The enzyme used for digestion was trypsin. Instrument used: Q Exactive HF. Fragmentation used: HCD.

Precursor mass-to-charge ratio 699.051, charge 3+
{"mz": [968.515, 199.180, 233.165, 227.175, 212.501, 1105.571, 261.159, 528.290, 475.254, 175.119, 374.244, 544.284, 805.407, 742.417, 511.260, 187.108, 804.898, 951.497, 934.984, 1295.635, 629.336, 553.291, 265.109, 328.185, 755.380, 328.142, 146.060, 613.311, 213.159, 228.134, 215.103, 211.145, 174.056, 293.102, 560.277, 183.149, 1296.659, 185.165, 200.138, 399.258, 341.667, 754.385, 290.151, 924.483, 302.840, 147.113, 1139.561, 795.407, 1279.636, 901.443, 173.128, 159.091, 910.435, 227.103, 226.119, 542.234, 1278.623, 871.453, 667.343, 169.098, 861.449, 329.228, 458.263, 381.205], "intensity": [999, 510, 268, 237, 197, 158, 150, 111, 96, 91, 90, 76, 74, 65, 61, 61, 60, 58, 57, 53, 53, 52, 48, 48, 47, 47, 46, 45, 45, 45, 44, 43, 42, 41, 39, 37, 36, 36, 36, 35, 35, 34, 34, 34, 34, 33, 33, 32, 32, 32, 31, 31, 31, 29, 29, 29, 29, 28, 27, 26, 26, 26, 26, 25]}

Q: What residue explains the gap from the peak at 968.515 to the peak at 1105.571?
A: Between the peaks lies a gap of 137.056, matching histidine (H), for which the residue mass is 137.059.

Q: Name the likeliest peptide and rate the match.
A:
1. LIFIVDVW(kyn)HPELTPQQR - very likely

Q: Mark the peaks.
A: y1 175.119, y4 528.290, y5 629.336, y6 742.417, y7 871.453, y8 968.515, y9 1105.571, y9++ 553.291, y10 1295.635, y12++ 755.380, y14++ 861.449, y15++ 934.984, b2 227.175, b3 374.244, y4-NH3 511.260, y8-NH3 951.497, y9-H2O++ 544.284, y10-NH3 1278.623, a2 199.180, IV-CO internal 185.165, VD-CO internal 187.108, IV internal 213.159, VD internal 215.103, PQ internal 226.119, PE internal 227.103, IF-CO internal 233.165, IF internal 261.159, VW(kyn) internal 290.151, W(kyn)H internal 328.142, IVD internal 328.185, FIVD internal 475.254, DVW(kyn)H internal 542.234, imm(W) 159.091, y10-NH3 iso1 1279.636